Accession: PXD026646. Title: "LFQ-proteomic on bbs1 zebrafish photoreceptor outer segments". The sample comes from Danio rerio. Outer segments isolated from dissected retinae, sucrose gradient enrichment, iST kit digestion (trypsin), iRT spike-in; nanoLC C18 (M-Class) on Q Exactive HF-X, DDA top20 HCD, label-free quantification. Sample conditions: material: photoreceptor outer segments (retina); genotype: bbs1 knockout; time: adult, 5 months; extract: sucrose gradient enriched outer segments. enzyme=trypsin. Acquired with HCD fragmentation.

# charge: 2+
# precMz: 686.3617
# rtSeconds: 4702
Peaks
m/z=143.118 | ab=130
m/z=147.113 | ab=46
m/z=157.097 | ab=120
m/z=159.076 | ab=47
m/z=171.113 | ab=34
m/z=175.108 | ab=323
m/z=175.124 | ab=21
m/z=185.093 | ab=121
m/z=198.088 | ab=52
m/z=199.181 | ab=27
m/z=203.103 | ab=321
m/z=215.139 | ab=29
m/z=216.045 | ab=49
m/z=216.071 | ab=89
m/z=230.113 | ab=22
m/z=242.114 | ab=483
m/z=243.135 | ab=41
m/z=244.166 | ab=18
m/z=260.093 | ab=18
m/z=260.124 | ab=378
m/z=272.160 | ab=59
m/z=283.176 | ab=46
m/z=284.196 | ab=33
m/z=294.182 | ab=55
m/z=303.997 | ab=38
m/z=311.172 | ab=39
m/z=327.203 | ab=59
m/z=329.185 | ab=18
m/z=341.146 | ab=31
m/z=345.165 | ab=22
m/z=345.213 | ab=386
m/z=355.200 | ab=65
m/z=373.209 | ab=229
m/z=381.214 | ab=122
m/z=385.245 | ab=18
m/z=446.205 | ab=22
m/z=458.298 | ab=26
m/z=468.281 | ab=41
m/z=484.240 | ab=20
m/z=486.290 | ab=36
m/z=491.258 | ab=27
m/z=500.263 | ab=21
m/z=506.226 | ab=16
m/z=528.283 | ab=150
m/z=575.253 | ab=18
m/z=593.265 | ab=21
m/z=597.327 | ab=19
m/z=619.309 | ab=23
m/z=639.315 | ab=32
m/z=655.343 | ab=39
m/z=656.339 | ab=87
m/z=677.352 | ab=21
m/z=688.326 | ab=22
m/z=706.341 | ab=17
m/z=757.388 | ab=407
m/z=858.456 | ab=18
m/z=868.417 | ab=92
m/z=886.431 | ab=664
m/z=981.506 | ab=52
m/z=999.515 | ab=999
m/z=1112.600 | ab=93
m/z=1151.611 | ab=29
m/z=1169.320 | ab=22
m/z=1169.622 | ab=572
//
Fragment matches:
internal GI-CO 143.118
y(1) 147.113
internal TG 159.076
internal GI 171.113
a(2) 175.108
b(2)-H2O 185.093
b(2) 203.103
internal IE-CO 215.139
internal TQ 230.113
b(3)-H2O 242.114
internal IE 243.135
b(3) 260.124
internal TGI 272.160
internal GII 284.196
y(2) 294.182
a(4) 345.213
b(4)-H2O 355.200
b(4) 373.209
y(3) 381.214
internal TGII 385.245
a(5) 458.298
b(5)-H2O 468.281
b(5) 486.290
y(8)-H2O^2 491.258
y(8)^2 500.263
internal ETQF 506.226
y(4) 528.283
b(6)-H2O 597.327
y(5)-NH3 639.315
y(5) 656.339
precursor-H2O^2 677.352
y(6) 757.388
y(7)-H2O 868.417
y(7) 886.431
y(8)-H2O 981.506
y(8) 999.515
y(9) 1112.600
y(10)-H2O 1151.611
y(10) 1169.622
Best candidate: TTGIIETQFSFK 99%
PTMs: none
Calculated monoisotopic mass: 1370.7082 Da
Explained intensity: 88%
Backbone bonds with an ion: 10 of 11
Protein: Guanine nucleotide-binding protein (G protein), alpha transducing activity polypeptide 1 (gnat1, Q90WX6)
Taxon: Danio rerio
Neutral mass: 1370.709 Da